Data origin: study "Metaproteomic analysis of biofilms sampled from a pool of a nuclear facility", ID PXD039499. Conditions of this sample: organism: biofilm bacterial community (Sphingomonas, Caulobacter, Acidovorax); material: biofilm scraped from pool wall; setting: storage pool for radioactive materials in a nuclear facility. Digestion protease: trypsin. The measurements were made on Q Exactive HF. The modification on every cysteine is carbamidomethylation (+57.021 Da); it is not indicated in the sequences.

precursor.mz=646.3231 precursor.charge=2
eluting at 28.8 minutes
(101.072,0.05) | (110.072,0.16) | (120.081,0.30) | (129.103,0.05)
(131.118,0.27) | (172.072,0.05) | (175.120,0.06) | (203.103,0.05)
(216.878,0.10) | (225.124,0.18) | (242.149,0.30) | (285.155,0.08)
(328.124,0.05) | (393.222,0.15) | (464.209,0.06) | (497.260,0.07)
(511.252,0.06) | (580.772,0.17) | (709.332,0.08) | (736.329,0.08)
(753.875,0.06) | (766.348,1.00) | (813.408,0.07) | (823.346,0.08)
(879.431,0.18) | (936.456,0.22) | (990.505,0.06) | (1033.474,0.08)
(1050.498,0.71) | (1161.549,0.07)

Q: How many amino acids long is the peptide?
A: Residues: 13.

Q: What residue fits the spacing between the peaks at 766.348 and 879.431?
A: The match is leucine or isoleucine (L/I): gap 113.083, residue mass 113.084.

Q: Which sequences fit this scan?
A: IQNGIGGSGDFAR
Confidence: firm, 99%
Other contenders: none close

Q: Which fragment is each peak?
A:
| m/z | ion |
|---|---|
| 101.07 | immonium Q |
| 120.08 | immonium F |
| 172.07 | int NG |
| 175.12 | y1 |
| 225.12 | b2-NH3 |
| 242.15 | b2 |
| 285.16 | int NGI |
| 393.22 | y3 |
| 580.77 | y12-H2O^2+ |
| 709.33 | y7 |
| 766.35 | y8 |
| 879.43 | y9 |
| 936.46 | y10 |
| 1033.47 | y11-NH3 |
| 1050.50 | y11 |

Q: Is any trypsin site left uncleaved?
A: The peptide contains none.